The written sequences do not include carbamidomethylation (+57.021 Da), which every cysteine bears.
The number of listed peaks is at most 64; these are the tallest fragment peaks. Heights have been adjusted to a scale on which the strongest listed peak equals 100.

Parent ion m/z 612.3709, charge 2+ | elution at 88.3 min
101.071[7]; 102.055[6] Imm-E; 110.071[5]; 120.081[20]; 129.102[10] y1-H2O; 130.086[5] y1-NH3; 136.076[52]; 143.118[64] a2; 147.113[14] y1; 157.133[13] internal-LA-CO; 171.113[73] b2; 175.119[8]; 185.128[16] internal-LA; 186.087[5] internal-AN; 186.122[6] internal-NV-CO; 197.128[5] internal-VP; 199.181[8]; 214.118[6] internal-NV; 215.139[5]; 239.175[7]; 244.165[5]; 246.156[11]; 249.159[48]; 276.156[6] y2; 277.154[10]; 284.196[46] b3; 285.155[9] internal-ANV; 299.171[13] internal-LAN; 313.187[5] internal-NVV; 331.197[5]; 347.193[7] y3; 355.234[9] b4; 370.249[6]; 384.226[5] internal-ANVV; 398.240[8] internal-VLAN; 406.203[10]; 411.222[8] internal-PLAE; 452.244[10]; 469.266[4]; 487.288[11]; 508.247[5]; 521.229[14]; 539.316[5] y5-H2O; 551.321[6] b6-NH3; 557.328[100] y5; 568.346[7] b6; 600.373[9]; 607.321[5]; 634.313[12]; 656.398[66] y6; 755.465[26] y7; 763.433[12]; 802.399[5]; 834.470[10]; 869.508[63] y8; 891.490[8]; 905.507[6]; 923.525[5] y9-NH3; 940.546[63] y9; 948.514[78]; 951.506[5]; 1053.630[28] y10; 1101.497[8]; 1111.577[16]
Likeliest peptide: AVLANVVPLAEK (0.99)
Modifications: none
Theoretical neutral mass: 1222.7285 Da
Mass error: -1.0 ppm
Explained intensity: 62%
Bond coverage: 9 of 11
Observed mass: 1222.727 Da
Probable second peptide in the scan: LTELSEEQAAYIGVSPK, charge 3, m/z 612.32; its peaks: b2 = 215.139, y2 = 244.165, y3 = 331.197, y5 = 487.288, y6 = 600.373, y7 = 763.433, y8 = 834.470, y9 = 905.507

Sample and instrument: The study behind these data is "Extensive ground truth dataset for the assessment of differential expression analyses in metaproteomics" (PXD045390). Digestion: trypsin. Which instrument and fragmentation? Orbitrap Exploris 480 and HCD.